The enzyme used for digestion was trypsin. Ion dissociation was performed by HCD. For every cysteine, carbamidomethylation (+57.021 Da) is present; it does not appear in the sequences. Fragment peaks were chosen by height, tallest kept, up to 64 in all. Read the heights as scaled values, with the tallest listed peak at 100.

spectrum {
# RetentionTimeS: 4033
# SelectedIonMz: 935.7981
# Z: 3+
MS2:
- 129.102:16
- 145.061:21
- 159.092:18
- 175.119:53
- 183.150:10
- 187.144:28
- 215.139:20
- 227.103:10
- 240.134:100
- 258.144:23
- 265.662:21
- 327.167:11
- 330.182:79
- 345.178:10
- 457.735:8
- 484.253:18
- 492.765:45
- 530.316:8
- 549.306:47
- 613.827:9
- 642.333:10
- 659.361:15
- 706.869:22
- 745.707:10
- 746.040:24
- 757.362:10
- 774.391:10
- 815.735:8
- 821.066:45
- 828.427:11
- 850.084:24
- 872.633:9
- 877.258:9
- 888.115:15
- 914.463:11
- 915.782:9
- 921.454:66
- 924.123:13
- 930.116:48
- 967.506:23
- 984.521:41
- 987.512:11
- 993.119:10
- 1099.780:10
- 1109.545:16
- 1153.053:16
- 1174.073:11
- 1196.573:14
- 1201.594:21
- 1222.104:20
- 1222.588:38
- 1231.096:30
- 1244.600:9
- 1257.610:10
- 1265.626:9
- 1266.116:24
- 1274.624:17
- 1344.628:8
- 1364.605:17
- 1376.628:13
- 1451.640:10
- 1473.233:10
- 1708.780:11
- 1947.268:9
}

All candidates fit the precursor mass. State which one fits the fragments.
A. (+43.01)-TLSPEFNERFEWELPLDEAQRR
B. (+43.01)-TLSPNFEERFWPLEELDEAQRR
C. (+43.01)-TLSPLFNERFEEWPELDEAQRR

Which one? A, (+43.01)-TLSPEFNERFEWELPLDEAQRR. Matches (b and y ions) = 18 for A, 12 for B and 11 for C.

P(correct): 90%
Fragment ions:
m/z 175.119: y1
m/z 530.316: y4
m/z 265.662: y4²⁺
m/z 659.361: y5
m/z 330.182: y5²⁺
m/z 774.391: y6
m/z 984.521: y8
m/z 492.765: y8²⁺
m/z 549.306: y9²⁺
m/z 613.827: y10²⁺
m/z 706.869: y11²⁺
m/z 987.512: y15²⁺
m/z 1231.096: y19²⁺
m/z 821.066: y19³⁺
m/z 1274.624: y20²⁺
m/z 850.084: y20³⁺
m/z 145.061: b1
m/z 258.144: b2
m/z 345.178: b3
m/z 1708.780: b13
m/z 642.333: y5-NH3
m/z 757.362: y6-NH3
m/z 967.506: y8-NH3
m/z 484.253: y8-NH3²⁺
m/z 914.463: y14-NH3²⁺
m/z 1109.545: y17-NH3²⁺
m/z 1174.073: y18-NH3²⁺
m/z 1222.104: y19-H2O²⁺
m/z 1222.588: y19-NH3²⁺
m/z 1265.626: y20-H2O²⁺
m/z 1266.116: y20-NH3²⁺
m/z 240.134: b2-H2O
m/z 327.167: b3-H2O
m/z 1376.628: b11-NH3
m/z 930.116: precursor-NH3³⁺
m/z 227.103: int. PE
m/z 159.092: immonium W